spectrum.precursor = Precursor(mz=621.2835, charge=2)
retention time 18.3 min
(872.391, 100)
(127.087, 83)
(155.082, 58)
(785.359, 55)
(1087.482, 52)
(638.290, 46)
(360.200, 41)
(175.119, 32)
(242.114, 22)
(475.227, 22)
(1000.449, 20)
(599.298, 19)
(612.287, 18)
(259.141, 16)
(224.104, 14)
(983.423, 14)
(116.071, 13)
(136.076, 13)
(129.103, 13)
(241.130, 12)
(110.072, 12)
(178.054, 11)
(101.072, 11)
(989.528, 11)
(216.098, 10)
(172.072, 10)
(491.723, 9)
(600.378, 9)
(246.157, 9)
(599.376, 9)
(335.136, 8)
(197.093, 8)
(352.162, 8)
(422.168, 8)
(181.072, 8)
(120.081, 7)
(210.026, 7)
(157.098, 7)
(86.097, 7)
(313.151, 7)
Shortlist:
#1 GPSQSFYDNAR [almost certain, 99%]
Molecular formula: C53H76N16O19
Matched intensity: 75%
Protein match: Exported protein (NITINOP_1647, A0A0S4KTZ8)
Location: 161-171
Organism: Candidatus Nitrospira
Interpreted peaks: 872.391 -> y7, 127.087 -> a2, 155.082 -> b2, 785.359 -> y6, 1087.482 -> y9, 638.290 -> y5, 360.200 -> y3, 175.119 -> y1, 242.114 -> b3, 475.227 -> y4, 1000.449 -> y8, 224.104 -> b3-H2O, 983.423 -> y8-NH3, 136.076 -> imm. Y, 101.072 -> imm. Q, 216.098 -> internal-SQ, 491.723 -> y8-H2O++, 246.157 -> y2, 352.162 -> b4-H2O, 120.081 -> imm. F, 313.151 -> internal-PSQ

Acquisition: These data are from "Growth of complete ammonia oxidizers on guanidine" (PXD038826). Sample: Candidatus Nitrospira inopinata. Enzyme: trypsin. Recorded with HCD fragmentation (instrument: Q Exactive HF).